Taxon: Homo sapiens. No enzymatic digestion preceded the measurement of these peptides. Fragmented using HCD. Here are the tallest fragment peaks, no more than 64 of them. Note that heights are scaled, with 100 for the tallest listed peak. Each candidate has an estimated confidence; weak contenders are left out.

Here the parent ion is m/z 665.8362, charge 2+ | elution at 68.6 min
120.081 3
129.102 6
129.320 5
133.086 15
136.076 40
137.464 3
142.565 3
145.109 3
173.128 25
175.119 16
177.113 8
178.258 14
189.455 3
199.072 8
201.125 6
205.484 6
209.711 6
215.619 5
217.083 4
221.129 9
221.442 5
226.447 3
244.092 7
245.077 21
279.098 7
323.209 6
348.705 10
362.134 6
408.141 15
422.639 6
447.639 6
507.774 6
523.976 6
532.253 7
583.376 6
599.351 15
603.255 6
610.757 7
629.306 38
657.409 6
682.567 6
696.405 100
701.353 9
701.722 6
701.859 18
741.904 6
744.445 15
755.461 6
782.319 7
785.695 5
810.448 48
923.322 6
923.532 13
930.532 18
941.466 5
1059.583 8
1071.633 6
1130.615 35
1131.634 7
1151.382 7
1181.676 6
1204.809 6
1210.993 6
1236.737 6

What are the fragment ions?
* 175.119 = y1
* 599.351 = y5
* 696.405 = y6
* 348.705 = y6^2
* 810.448 = y7
* 923.532 = y8
* 245.077 = b2
* 408.141 = b3
* 217.083 = a2
* 136.076 = Y immonium

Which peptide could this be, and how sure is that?
- EDYLNPPVIDR, probability 99%
Looks chimeric with: TVAESVSQQILR/2 at m/z 665.87, with b2 201.125, y5 657.409, y8 930.532, y9 1059.583, y10 1130.615